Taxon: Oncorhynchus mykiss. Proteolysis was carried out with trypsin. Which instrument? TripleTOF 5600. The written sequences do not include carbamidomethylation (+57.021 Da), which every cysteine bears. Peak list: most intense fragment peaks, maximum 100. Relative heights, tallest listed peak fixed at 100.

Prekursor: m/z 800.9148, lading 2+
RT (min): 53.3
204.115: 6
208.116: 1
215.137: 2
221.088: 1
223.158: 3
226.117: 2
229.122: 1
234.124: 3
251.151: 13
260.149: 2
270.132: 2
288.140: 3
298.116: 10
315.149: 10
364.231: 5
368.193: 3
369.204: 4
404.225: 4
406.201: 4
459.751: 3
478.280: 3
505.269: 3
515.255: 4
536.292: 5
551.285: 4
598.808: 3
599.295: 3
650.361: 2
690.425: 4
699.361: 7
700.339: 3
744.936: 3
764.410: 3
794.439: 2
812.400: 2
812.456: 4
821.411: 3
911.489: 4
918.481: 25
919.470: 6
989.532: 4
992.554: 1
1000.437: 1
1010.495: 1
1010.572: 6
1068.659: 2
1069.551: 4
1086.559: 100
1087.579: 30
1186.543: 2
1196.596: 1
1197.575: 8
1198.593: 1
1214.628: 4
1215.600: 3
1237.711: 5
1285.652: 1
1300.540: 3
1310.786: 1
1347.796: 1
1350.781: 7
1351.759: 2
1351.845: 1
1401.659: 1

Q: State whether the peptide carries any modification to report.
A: No.

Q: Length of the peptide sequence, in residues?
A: 14 residues long.

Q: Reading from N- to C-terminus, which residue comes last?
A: Residue: arginine (R).

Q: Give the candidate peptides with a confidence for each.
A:
  VTWQPAPGNVVNYR | 99%

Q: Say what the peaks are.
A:
  551.285 y4
  650.361 y5
  764.410 y6
  821.411 y7
  918.481 y8
  459.751 y8 2+
  989.532 y9
  1086.559 y10
  1214.628 y11
  515.255 b4
  1069.551 y10-NH3
  599.295 y11-NH3 2+
  226.117 int QP
  368.193 int PGNV

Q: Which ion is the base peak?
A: m/z 1086.559, ion y10, the last 10 residues (PAPGNVVNYR), charge 1+.

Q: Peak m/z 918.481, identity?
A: The ion y8 gives the peak at m/z 918.481; it corresponds to the last 8 residues (PGNVVNYR), charge 1+.

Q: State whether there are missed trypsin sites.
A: No missed sites.

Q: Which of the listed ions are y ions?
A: y4, y5, y6, y7, y8, y9, y10 and y11.